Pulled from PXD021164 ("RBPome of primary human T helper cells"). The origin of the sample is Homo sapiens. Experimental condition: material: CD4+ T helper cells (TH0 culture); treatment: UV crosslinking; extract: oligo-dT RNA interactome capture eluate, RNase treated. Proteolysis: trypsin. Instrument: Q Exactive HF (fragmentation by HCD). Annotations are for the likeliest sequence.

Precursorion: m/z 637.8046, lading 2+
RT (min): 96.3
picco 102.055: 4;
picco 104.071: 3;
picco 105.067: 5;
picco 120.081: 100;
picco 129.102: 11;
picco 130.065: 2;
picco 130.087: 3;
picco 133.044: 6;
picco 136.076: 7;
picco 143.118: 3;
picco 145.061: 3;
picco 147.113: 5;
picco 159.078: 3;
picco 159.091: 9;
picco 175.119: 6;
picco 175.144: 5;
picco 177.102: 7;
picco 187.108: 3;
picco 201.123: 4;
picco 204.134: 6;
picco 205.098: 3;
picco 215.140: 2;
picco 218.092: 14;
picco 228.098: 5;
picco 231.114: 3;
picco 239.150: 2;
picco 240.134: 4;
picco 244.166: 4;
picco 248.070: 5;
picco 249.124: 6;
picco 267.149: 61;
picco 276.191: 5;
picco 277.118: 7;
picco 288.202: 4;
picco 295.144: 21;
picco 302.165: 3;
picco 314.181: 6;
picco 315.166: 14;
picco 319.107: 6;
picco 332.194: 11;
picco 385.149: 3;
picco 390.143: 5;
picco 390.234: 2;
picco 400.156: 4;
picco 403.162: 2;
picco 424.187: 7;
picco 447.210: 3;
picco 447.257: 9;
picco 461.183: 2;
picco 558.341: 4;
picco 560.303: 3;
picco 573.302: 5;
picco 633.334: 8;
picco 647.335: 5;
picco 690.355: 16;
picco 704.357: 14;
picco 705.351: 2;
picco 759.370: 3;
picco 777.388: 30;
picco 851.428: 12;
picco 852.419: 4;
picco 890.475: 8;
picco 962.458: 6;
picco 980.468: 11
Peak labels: -
Peptide call: no confident match
Measured neutral mass: 1273.595 Da